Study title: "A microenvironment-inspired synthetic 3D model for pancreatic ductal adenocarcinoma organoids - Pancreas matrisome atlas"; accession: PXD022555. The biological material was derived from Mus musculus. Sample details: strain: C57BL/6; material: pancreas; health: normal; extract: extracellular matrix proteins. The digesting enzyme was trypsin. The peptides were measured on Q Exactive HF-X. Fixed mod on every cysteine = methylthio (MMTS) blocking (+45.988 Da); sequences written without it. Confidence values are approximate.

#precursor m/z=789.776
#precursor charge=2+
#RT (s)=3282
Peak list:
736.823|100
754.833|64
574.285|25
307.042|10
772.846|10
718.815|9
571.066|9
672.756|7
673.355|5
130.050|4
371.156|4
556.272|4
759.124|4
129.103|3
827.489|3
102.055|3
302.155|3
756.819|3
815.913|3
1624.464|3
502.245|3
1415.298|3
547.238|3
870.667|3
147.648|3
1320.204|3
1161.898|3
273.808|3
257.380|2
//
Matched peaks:
574.285 → y6
673.355 → y7
307.042 → b2
571.066 → b4
759.124 → b6
129.103 → y1-H2O
556.272 → y6-H2O
102.055 → Imm-E
Suggested sequence: [+27.9949]-CECDMGFVPSADGK
Estimated probability: 0.40